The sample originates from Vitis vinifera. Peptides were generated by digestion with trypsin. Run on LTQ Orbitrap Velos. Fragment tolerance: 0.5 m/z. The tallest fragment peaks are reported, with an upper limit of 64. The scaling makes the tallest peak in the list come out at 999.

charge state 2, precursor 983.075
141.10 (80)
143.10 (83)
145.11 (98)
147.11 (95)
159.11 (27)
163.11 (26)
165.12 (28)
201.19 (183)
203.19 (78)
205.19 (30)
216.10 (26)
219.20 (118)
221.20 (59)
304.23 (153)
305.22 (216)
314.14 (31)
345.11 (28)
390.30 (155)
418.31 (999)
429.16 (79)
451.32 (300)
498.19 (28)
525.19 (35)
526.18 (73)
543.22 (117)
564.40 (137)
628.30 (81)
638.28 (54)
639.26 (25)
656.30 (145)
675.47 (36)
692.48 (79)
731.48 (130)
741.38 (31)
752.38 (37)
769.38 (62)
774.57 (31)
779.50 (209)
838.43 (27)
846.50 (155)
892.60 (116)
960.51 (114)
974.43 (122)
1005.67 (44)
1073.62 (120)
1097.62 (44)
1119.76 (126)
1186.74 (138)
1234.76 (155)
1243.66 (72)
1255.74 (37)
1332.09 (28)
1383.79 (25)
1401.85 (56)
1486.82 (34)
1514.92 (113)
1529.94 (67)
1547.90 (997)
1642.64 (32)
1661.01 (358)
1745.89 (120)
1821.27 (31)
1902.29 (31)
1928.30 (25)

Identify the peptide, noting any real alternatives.
1) [+304.2054]-LPTDDNLLSQIK[+304.2054] (prob. 0.99)

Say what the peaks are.
418.31 → b1
1547.90 → y11
451.32 → y1
779.50 → y4
1234.76 → y8
390.30 → a1
846.50 → b5
1186.74 → b8
564.40 → y2
731.48 → b4
1119.76 → y7
974.43 → prec-H2O(2+)
1073.62 → b7
892.60 → y5
960.51 → b6
1514.92 → b11
692.48 → y3
1529.94 → y11-H2O
1401.85 → b10
1005.67 → y6
1255.74 → b9-H2O
1486.82 → a11
774.57 → y11(2+)
1383.79 → b10-H2O